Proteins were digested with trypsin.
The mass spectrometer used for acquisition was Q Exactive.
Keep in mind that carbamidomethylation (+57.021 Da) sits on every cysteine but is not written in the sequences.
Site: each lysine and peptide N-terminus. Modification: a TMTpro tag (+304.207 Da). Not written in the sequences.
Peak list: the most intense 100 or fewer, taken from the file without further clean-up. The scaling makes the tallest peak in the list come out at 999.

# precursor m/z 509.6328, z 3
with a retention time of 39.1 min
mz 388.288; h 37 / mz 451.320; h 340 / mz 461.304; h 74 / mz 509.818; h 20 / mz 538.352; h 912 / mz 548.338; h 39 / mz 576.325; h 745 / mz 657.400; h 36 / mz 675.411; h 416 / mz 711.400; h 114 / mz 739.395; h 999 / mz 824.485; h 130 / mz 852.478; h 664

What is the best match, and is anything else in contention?
1) GVDYIHSK (confidence 0.99)

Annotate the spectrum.
451.320 = y(1), 461.304 = b(2), 538.352 = y(2), 548.338 = a(3), 576.325 = b(3), 657.400 = y(3)-H2O, 675.411 = y(3), 711.400 = a(4), 739.395 = b(4), 824.485 = a(5), 852.478 = b(5)

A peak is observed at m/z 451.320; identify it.
For m/z 451.320, the assignment is y(1): the last residue (K), charge 1+.

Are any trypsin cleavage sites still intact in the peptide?
Missed sites: 0.

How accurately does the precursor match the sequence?
The calculated value is m/z 509.6323, and the resulting error is +1.0 ppm.